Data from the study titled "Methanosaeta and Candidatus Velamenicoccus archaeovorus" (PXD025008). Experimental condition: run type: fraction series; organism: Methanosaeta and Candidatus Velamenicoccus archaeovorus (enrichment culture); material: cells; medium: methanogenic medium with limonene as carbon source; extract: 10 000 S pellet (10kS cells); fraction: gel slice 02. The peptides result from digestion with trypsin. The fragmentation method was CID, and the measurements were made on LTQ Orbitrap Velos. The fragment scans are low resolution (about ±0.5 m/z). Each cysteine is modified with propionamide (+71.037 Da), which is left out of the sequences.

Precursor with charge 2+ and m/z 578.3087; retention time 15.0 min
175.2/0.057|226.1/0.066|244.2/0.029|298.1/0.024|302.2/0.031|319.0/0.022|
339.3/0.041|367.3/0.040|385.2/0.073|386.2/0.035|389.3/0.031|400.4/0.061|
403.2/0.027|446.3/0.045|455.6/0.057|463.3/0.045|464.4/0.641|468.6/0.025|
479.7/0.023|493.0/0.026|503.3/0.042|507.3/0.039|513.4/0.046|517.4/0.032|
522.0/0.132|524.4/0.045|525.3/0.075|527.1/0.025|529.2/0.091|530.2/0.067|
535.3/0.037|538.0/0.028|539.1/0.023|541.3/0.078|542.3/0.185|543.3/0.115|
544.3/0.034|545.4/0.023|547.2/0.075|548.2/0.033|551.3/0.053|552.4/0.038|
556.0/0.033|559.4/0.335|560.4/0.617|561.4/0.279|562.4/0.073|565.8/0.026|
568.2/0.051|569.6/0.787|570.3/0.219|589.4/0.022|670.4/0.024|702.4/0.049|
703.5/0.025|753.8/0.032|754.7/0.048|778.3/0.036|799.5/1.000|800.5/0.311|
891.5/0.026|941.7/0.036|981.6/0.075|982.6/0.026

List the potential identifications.
1) IDKPQANVDR	0.99

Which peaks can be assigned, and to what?
175.2: y1 | 339.3: b3-18 | 389.3: y3 | 464.4: y8^2 | 503.3: y4 | 522.0: y9^2 | 569.6: precursor-18^2 | 702.4: y6 | 703.5: y6 iso1 | 799.5: y7 | 800.5: y7 iso1 | 981.6: b9 | 982.6: b9 iso1